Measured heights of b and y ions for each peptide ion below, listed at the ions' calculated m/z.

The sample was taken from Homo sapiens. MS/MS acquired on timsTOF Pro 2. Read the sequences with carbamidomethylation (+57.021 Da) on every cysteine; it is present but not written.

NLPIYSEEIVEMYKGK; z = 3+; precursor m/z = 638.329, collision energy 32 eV
332.2292  19 = y3
378.1915  21 = y6(2+)
427.7257  88 = y7(2+)
495.2926  11 = y4
601.3344  33 = b5
626.3331  28 = y5
738.3580  35 = y12(2+)
755.3756  75 = y6
794.9000  22 = y13(2+)
843.4264  41 = y14(2+)
854.4440  100 = y7
855.4264  9 = b14(2+)
967.5281  45 = y8
1096.5707  32 = y9
1312.6454  13 = y11
1475.7086  41 = y12
1588.7927  12 = y13

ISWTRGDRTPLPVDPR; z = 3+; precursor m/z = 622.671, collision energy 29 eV
272.1717  61 = y2
537.2780  6 = b9(2+)
585.8044  36 = b10(2+)
644.3515  8 = b5
740.4050  46 = y13(2+)
797.9205  100 = b14(2+)
816.3999  16 = b7

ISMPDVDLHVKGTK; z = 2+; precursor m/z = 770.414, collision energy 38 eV
305.1819  82 = y3
433.2769  70 = y4
532.3453  15 = y5
544.2435  28 = b5
643.3120  55 = b6
669.4042  49 = y6
782.4883  100 = y7
996.5837  34 = y9
1008.4819  47 = b9
1107.5503  61 = b10
1111.6106  43 = y10
1208.6633  72 = y11
1339.7039  15 = y12
1426.7358  14 = y13

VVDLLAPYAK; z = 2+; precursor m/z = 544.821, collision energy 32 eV
199.1441  7 = b2
218.1499  16 = y2
314.1711  31 = b3
381.2133  23 = y3
427.2551  8 = b4
478.2660  100 = y4
540.3392  5 = b5
549.3031  25 = y5
662.3872  17 = y6
775.4713  13 = y7
890.4982  30 = y8
989.5666  12 = y9

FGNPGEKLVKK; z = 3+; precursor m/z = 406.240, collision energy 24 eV
275.2078  75 = y2
319.1401  33 = b3
374.2762  61 = y3
401.2633  70 = y7(2+)
449.7896  67 = y8(2+)
487.3603  31 = y4
506.8111  34 = y9(2+)
535.3218  57 = y10(2+)
602.2569  16 = b6
615.4552  18 = y5
744.4978  36 = y6
801.5193  61 = y7
898.5720  100 = y8